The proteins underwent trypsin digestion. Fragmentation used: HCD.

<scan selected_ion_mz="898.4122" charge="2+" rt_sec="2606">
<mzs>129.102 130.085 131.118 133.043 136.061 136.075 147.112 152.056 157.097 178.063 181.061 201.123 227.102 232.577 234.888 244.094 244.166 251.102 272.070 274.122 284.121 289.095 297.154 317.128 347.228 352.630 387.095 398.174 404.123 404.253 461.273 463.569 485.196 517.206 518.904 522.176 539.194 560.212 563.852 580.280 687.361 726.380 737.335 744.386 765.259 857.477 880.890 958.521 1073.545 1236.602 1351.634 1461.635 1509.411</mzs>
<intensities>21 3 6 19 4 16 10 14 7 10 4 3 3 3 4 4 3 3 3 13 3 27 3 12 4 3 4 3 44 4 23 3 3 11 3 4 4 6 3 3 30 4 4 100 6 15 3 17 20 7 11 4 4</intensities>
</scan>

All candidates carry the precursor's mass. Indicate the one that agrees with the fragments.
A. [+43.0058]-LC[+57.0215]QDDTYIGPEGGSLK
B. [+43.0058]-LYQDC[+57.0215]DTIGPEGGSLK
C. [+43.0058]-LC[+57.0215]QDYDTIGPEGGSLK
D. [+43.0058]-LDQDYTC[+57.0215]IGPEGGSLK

Option C.

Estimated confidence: 99%
Fragment annotation: 129.102 a1; 130.085 y1-NH3; 133.043 Imm-C(cam); 136.075 Imm-Y; 147.112 y1; 157.097 b1; 201.123 internal SL; 227.102 internal PE; 244.094 internal QD; 284.121 internal GPE; 289.095 internal C[+57.0215]Q; 317.128 b2; 347.228 y3; 404.123 internal C[+57.0215]QD; 404.253 y4; 461.273 y5; 560.212 b4; 687.361 y7; 726.380 y8-H2O; 744.386 y8; 857.477 y9; 958.521 y10; 1073.545 y11; 1236.602 y12; 1351.634 y13